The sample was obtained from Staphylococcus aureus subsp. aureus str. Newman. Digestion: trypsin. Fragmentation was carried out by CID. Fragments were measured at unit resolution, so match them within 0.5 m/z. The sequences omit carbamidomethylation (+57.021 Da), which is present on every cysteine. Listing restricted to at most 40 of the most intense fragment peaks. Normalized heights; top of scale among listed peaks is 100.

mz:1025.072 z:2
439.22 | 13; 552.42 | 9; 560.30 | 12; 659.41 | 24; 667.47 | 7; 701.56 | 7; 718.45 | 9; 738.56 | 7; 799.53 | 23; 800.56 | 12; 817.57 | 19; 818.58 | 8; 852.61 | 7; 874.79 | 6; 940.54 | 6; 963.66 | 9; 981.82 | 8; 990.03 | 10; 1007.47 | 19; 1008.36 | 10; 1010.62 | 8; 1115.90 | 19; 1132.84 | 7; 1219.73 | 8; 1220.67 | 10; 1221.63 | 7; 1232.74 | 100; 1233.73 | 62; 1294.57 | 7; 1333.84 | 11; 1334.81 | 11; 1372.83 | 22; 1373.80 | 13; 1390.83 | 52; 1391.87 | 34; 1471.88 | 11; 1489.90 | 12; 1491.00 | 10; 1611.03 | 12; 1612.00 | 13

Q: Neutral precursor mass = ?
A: Evaluating 2 × (m/z − 1.00728) gives 2048.129 Da.

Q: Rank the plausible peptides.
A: AVLYLVGTPIGNLADITYR
ID confidence: 99%
Competing matches: nothing close

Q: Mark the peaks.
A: y11 = 1232.74, y11 13C = 1233.73, y13 = 1390.83, y13 13C = 1391.87, b6 = 659.41, b8-H2O = 799.53, y13-H2O = 1372.83, b8 = 817.57, b16 13C = 1612.00, y3 = 439.22, b16 = 1611.03, b8-H2O 13C = 800.56, y14 = 1489.90, b5 = 560.30, y12 = 1333.84, y14-H2O = 1471.88, y12 13C = 1334.81, y18²⁺ = 990.03, y14 13C = 1491.00, y4 = 552.42, b10-NH3 = 1010.62, b8 13C = 818.58, y6 = 738.56, y5 = 667.47, y16-H2O²⁺ = 874.79

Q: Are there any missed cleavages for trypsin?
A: No site was missed.